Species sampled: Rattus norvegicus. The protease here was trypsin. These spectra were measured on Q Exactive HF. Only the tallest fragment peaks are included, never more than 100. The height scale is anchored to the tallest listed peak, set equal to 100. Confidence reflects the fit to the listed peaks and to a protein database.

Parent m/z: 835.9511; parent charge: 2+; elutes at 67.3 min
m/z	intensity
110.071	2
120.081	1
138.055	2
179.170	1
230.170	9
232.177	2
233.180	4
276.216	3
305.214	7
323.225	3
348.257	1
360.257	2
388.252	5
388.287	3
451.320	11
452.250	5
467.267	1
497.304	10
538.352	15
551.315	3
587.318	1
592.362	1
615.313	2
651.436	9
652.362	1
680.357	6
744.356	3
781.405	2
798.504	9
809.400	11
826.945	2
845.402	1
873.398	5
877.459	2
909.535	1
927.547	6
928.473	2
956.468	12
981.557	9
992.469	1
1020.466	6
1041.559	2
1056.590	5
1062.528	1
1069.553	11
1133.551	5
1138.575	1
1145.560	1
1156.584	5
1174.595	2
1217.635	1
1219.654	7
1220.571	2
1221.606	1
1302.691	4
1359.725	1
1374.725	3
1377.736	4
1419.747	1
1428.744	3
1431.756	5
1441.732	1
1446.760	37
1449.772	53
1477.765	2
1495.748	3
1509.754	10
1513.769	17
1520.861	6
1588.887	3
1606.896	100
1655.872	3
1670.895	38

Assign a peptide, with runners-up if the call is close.
(+304.21)-M(+15.99)YEEFLSK(+304.21)
Match confidence: 99%

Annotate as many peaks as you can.
120.081 is imm F; 305.214 is intact tag; 451.320 is y1; 452.250 is b1; 538.352 is y2; 551.315 is b2-CH4SO; 587.318 is a2; 615.313 is b2; 651.436 is y3; 680.357 is b3-CH4SO; 744.356 is b3; 798.504 is y4; 809.400 is b4-CH4SO; 826.945 is prec-H2O++; 845.402 is a4; 873.398 is b4; 909.535 is y5-H2O; 927.547 is y5; 956.468 is b5-CH4SO; 992.469 is a5; 1020.466 is b5; 1056.590 is y6; 1069.553 is b6-CH4SO; 1133.551 is b6; 1156.584 is b7-CH4SO; 1219.654 is y7; 1670.895 is prec

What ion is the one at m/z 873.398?
What appears at m/z 873.398 is b4, namely the first 4 residues (MYEE), charge 1+.

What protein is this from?
cAMP-dependent protein kinase type I-alpha regulatory subunit (Prkar1a, P09456), residues 245 to 252 (other genes whose proteins hold it: 2).